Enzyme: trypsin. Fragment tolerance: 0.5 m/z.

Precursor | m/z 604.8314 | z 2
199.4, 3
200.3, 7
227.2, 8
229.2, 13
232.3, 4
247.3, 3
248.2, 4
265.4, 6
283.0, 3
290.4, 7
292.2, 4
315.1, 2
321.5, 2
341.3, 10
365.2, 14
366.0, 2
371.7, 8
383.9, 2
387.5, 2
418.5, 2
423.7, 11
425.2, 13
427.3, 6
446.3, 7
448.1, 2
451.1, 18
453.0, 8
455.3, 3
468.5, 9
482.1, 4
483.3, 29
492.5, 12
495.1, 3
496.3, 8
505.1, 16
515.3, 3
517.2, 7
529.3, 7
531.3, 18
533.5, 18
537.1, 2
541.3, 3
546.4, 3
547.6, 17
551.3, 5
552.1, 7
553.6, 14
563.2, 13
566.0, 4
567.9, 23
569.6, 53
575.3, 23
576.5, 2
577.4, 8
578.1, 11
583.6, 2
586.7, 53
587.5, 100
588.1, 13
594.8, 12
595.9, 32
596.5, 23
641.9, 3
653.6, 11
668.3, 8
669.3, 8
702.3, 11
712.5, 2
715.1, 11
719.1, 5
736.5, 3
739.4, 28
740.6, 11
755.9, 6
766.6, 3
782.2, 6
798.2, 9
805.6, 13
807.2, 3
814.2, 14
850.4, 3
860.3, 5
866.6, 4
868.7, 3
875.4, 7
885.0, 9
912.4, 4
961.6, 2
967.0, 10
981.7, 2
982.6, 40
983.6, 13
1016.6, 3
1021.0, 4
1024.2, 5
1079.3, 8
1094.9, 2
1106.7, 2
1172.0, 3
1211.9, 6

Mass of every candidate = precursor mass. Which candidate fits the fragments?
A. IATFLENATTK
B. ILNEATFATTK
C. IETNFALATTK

Chosen: B (ILNEATFATTK).

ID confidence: 98%
Labelled peaks: y2 248.2, y6 668.3, y7 739.4, y9 982.6, b2 227.2, b3 341.3, b5 541.3, b8 860.3, b9 961.6, y8-H2O 850.4, prec-H2O++ 595.9, y7 13C 740.6, y9 13C 983.6